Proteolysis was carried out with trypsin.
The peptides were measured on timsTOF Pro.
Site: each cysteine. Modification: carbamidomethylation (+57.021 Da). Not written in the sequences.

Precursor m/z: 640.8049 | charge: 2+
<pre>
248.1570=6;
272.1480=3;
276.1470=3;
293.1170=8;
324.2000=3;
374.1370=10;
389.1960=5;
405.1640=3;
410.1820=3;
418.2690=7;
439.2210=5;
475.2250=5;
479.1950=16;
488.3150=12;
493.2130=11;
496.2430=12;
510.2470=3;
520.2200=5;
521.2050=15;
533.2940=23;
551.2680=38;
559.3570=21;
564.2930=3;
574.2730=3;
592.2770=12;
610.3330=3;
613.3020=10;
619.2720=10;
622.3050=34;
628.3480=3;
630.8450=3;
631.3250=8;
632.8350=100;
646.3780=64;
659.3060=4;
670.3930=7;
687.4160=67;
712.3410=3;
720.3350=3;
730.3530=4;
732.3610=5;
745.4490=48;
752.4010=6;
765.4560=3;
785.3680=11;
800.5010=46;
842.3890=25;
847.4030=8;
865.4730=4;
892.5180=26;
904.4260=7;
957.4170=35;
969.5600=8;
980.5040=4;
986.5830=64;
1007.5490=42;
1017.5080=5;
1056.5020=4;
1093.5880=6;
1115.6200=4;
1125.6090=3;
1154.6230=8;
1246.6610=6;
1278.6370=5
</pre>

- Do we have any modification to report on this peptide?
  Yes, modified as follows: cyclisation to pyroglutamate on the N-terminus.

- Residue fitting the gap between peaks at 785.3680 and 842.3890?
  The residue matching the gap of 57.0210 is glycine (G), residue mass 57.0215.

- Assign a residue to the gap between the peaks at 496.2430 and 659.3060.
  The spacing of 163.0630 matches tyrosine (Y), whose residue mass is 163.0633.

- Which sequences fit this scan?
  [Gln->pyro-Glu]-QLVDGYAPFCK (high)

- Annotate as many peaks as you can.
  y4	551.2680
y5	622.3050
y6	785.3680
y7	842.3890
y8	957.4170
b4	439.2210
b5	496.2430
b6	659.3060
b7-H2O	712.3410
Further peaks fit a co-eluting peptide: YEWIQAVLTR (2+), giving b2 293.1170, b3 479.1950, y5 559.3570, b4 592.2770, y6 687.4160, b5 720.3350, y7 800.5010, y8 986.5830, y9 1115.6200